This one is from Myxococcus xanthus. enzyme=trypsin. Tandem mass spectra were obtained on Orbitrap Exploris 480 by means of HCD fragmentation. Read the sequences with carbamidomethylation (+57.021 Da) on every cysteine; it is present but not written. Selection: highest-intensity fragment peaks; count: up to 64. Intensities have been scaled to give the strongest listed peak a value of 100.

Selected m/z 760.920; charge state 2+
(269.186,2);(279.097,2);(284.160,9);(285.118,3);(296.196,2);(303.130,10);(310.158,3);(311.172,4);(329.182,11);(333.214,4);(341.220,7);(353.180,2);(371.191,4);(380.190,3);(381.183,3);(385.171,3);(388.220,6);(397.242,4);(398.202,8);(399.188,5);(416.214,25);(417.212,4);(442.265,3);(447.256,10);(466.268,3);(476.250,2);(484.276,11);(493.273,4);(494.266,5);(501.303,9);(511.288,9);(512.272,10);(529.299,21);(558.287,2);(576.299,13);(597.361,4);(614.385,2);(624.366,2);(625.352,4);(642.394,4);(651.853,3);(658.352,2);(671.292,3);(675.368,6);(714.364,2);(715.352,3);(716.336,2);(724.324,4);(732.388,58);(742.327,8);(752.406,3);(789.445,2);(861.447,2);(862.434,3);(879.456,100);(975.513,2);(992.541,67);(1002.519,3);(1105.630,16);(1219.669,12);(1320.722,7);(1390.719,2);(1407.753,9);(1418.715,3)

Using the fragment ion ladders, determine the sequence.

The precursor ion (m/z 760.920, charge 2+) has a neutral mass of 1519.825 Da.

The y series goes from the C-terminus, and its starting value is water plus a proton (19.018):
y? 333.214: +314.196 = a gap of unknown composition
y? 447.256: +114.042 = N
y? 576.299: +129.043 = E
y? 675.368: +99.069 = V
y? 732.388: +57.020 = G
y? 879.456: +147.068 = F
y? 992.541: +113.085 = L/I
y? 1105.630: +113.089 = L/I
y? 1219.669: +114.039 = N
y? 1320.722: +101.053 = T
y? 1407.753: +87.031 = S
MH+ - last y ion: 113.08 = L/I

From the N-terminus, the b series, with one proton (1.007) as its origin:
b? 416.214: +415.207 = a gap of unknown composition
b? 529.299: +113.085 = L/I
b? 789.445: +260.146 = a gap (could be F + L/I, in either order)

Partial sequence: LSTNLLFGVEN<gap 314.196>. I and L are not distinguished.

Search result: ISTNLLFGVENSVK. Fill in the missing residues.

SVK accounts for the 314.196 gap (calc. 314.195).
The whole peptide comes to 1519.825 Da, against 1519.825 measured.

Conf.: 0.99
Peak assignments:
333.214 → y3
447.256 → y4
576.299 → y5
675.368 → y6
732.388 → y7
879.456 → y8
992.541 → y9
1105.630 → y10
1219.669 → y11
1320.722 → y12
1407.753 → y13
416.214 → b4
529.299 → b5
789.445 → b7
558.287 → y5-H2O
861.447 → y8-H2O
862.434 → y8-NH3
975.513 → y9-NH3
651.853 → y12-H2O++
1390.719 → y13-NH3
284.160 → b3-H2O
398.202 → b4-H2O
399.188 → b4-NH3
511.288 → b5-H2O
512.272 → b5-NH3
624.366 → b6-H2O
625.352 → b6-NH3
388.220 → a4
501.303 → a5
752.406 → precursor-NH3++
285.118 → internal STN-H2O
303.130 → internal STN
311.172 → internal TNL-H2O
329.182 → internal TNL
341.220 → internal NLL
442.265 → internal TNLL